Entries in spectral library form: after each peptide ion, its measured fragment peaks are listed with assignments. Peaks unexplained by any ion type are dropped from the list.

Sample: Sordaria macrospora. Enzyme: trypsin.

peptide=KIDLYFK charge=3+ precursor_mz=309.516
84.081:0.53 (Imm-K-NH3)
86.097:0.43 (Imm-L/I)
88.040:0.04 (Imm-D)
101.108:0.07 (a1)
120.081:0.15 (Imm-F)
129.102:0.37 (y1-H2O)
130.086:0.16 (y1-NH3)
136.076:1.00 (Imm-Y)
147.113:0.33 (y1)
214.191:0.04 (a2)
224.175:0.02 (b2-H2O)
229.124:0.02 (y3^2)
242.185:0.02 (b2)
276.170:0.06 (y2-H2O)
277.154:0.02 (y2-NH3)
294.181:0.40 (y2)
329.217:0.04 (a3)
339.202:0.09 (b3-H2O)
340.187:0.07 (b3-NH3)
357.213:0.25 (b3)
442.301:0.14 (a4)
452.282:0.02 (b4-H2O)
457.244:0.11 (y3)
470.298:0.10 (b4)
Certainty: 99%

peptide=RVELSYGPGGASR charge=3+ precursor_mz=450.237
112.087:0.01 (Imm-R-NH3)
127.087:0.10 (internal GP-CO)
136.076:0.55 (Imm-Y)
155.082:0.07 (internal GP)
158.093:0.01 (y1-NH3)
175.119:0.06 (y1)
212.103:0.03 (internal GPG)
245.124:0.02 (y2-NH3)
256.177:0.01 (b2)
262.150:0.02 (y2)
284.166:0.01 (b5-H2O^2)
333.188:0.03 (y3)
368.192:0.01 (b3-NH3)
385.219:0.10 (b3)
390.210:0.16 (y4)
429.220:0.01 (y5-H2O)
430.205:0.02 (y5-NH3)
447.231:0.65 (y5)
470.311:0.03 (a4)
498.304:0.12 (b4)
526.272:0.02 (y6-H2O)
527.254:0.02 (y6-NH3)
544.286:1.00 (y6)
557.341:0.06 (a5)
567.326:0.37 (b5-H2O)
583.295:0.04 (y7-H2O)
584.279:0.01 (y7-NH3)
585.336:0.47 (b5)
601.306:0.33 (y7)
720.403:0.21 (a6)
730.383:0.02 (b6-H2O)
748.399:0.13 (b6)
764.366:0.05 (y8)
777.426:0.16 (a7)
787.410:0.02 (b7-H2O)
788.398:0.01 (b7-NH3)
805.421:0.38 (b7)
Certainty: 99%

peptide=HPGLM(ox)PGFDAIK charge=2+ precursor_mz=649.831
110.071:0.50 (Imm-H)
120.081:0.06 (Imm-F)
129.102:0.22 (y1-H2O)
130.086:0.21 (y1-NH3)
147.112:0.44 (y1)
155.082:0.10 (internal PG)
157.133:0.10 (internal AI-CO)
185.128:0.07 (internal AI)
235.119:1.00 (b2)
260.196:0.12 (y2)
268.165:0.09 (internal PGL)
274.128:0.09 (b3-H2O)
331.232:0.16 (y3)
415.201:0.18 (internal PGLM(ox))
417.175:0.22 (internal PGFD)
446.260:0.06 (y4)
534.247:0.09 (b5-H2O)
549.302:0.15 (y11-CH4SO^2)
552.258:0.13 (b5)
581.301:0.46 (y11^2)
601.296:0.05 (internal PGFDAI)
617.835:0.10 (prec-CH4SO^2)
640.825:0.43 (prec-H2O^2)
747.402:0.55 (y7)
830.438:0.10 (y8-CH4SO)
894.436:0.05 (y8)
943.517:0.06 (y9-CH4SO)
950.422:0.11 (b9-H2O)
968.428:0.07 (b9)
975.467:0.08 (b10-CH4SO)
1000.547:0.32 (y10-CH4SO)
1021.453:0.14 (b10-H2O)
1039.463:0.16 (b10)
1064.539:0.22 (y10)
1097.601:0.17 (y11-CH4SO)
1152.555:0.03 (b11)
1161.584:0.14 (y11)
1298.647:0.39 (prec)
Certainty: 99%

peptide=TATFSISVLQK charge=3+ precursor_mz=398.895
84.044:0.03 (Imm-Q-NH3)
84.081:0.05 (Imm-K-NH3)
86.097:1.00 (Imm-L/I)
101.071:0.07 (Imm-Q)
120.081:0.12 (Imm-F)
129.102:0.11 (y1-H2O)
130.086:0.04 (y1-NH3)
145.097:0.14 (a2)
147.112:0.13 (y1)
159.113:0.22 (internal SV-CO)
173.092:0.12 (b2)
173.128:0.02 (internal SI-CO)
187.107:0.12 (internal SV)
201.123:0.03 (internal SI)
221.128:0.11 (internal TF-CO)
231.113:0.02 (internal TF-H2O)
235.106:0.02 (internal FS)
242.150:0.20 (internal LQ)
249.123:0.05 (internal TF)
256.128:0.11 (b3-H2O)
257.159:0.10 (y2-H2O)
258.145:0.19 (y2-NH3)
274.139:0.06 (b3)
275.170:0.15 (y2)
300.192:0.06 (internal ISV)
318.144:0.11 (internal TFS-H2O)
336.154:0.04 (internal TFS)
341.217:0.02 (internal VLQ)
388.255:0.45 (y3)
403.197:0.05 (b4-H2O)
428.248:0.03 (internal SVLQ)
487.323:0.17 (y4)
490.231:0.13 (b5-H2O)
508.237:0.05 (b5)
557.325:0.02 (y5-NH3)
574.355:0.63 (y5)
687.433:0.02 (y6)
Certainty: 99%

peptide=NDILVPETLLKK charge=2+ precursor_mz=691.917
129.102:0.08 (y1-H2O)
147.113:0.02 (y1)
185.164:0.01 (internal LV-CO)
199.180:0.03 (internal IL-CO)
201.123:0.02 (internal DI-CO)
202.082:0.07 (a2)
212.066:0.01 (b2-H2O)
213.050:0.02 (b2-NH3)
213.159:0.02 (internal LV)
227.103:0.02 (internal PE)
227.176:0.07 (internal IL)
229.118:0.02 (internal DI)
230.077:0.45 (b2)
242.187:0.02 (internal LK)
275.207:0.04 (y2)
310.140:0.03 (internal PET-H2O)
315.166:0.09 (a3)
325.151:0.03 (b3-H2O)
326.134:0.04 (b3-NH3)
328.150:0.06 (internal PET)
342.202:0.03 (internal DIL)
343.161:0.72 (b3)
388.290:0.03 (y3)
439.218:0.03 (b4-NH3)
441.231:0.11 (internal PETL)
456.245:0.22 (b4)
554.318:0.18 (internal PETLL)
602.421:0.05 (y5)
682.412:0.07 (internal PETLLK)
731.458:0.01 (y6)
810.506:0.02 (y7-H2O)
828.518:1.00 (y7)
909.571:0.01 (y8-H2O)
927.588:0.36 (y8)
1022.657:0.01 (y9-H2O)
1040.668:0.41 (y9)
1153.751:0.06 (y10)
Certainty: 99%

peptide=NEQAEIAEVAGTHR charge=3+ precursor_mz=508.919
110.070:0.07 (Imm-H)
129.066:0.05 (internal AG)
171.113:0.10 (internal VA)
173.092:0.05 (internal AE-CO)
175.118:0.32 (y1)
185.128:0.05 (internal IA)
200.103:0.08 (internal QA)
201.087:0.29 (internal AE)
201.122:0.09 (internal EV-CO)
216.098:0.30 (a2)
226.083:0.13 (b2-H2O)
229.119:0.08 (internal EV)
244.093:0.21 (b2)
311.134:0.07 (internal EQA-H2O)
312.178:0.06 (y2)
314.171:0.09 (internal AEI)
329.145:0.10 (internal EQA)
372.150:0.11 (b3)
413.226:0.05 (y3)
470.246:0.69 (y4)
524.262:0.07 (y5-NH3)
541.285:1.00 (y5)
555.206:0.06 (b5-NH3)
572.228:0.12 (b5)
640.352:0.50 (y6)
685.320:0.05 (b6)
751.387:0.06 (y7-H2O)
769.395:0.48 (y7)
840.432:0.54 (y8)
1082.558:0.11 (y10)
Certainty: 99%